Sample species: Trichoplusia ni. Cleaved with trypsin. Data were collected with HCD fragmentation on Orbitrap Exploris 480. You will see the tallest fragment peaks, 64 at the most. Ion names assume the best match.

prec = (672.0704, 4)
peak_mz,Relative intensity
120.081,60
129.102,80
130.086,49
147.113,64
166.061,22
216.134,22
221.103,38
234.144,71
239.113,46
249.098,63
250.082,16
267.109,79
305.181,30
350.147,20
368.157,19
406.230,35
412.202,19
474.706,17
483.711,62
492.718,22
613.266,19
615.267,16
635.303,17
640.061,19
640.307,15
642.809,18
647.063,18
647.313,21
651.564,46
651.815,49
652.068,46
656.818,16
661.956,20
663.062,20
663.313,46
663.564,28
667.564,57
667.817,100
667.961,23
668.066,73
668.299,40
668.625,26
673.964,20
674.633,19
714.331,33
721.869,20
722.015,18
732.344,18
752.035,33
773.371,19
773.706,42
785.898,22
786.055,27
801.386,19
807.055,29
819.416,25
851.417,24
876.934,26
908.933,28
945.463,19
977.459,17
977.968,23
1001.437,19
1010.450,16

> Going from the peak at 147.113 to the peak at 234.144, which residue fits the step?
Taking the difference yields 87.031, in agreement with serine (S), residue mass 87.032.

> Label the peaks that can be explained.
| m/z | ion |
|---|---|
| 147.113 | y1 +K |
| 234.144 | y2 +S |
| 305.181 | y3 +A |
| 406.230 | y4 +T |
| 721.869 | y13++ |
| 785.898 | y14++ +Q |
| 851.417 | y15++ +M |
| 908.933 | y16++ +D |
| 977.459 | y17++ +H |
| 773.371 | y20+++ +HQV |
| 807.055 | y21+++ +T |
| 267.109 | b2 +EH |
| 368.157 | b3 +T |
| 732.344 | b6 +HQV |
| 492.718 | b8++ +HD |
| 1010.450 | b17++ |
| 673.964 | b17+++ |
| 129.102 | y1-H2O |
| 130.086 | y1-NH3 |
| 216.134 | y2-H2O |
| 656.818 | y12-NH3++ |
| 819.416 | y15-CH4SO++ |
| 876.934 | y16-CH4SO++ |
| 945.463 | y17-CH4SO++ |
| 249.098 | b2-H2O |
| 350.147 | b3-H2O |
| 615.267 | b5-H2O |
| 714.331 | b6-H2O |
| 483.711 | b8-H2O++ |
| 613.266 | b10-H2O++ |
| 1001.437 | b17-H2O++ |
| 239.113 | a2 |
| 667.564 | p-H2O++++ |
| 667.817 | p-NH3++++ |
| 120.081 | immonium F |
| 668.066 | p-NH3++++ 13C |
| 773.706 | y20+++ 13C |
| 977.968 | y17++ 13C |

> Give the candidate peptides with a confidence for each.
EHTHQVHDMQLSRDGTM(+15.99)FITASK (confidence 98%)

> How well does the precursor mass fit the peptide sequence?
With a calculated m/z of 672.0682, the error comes to +3.3 ppm.

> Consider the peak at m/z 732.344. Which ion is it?
The identity of the m/z 732.344 peak is b6: the first 6 residues (EHTHQV), charge 1+.

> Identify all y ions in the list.
y1, y2, y3, y4, y13, y14, y15, y16, y17, y20 and y21.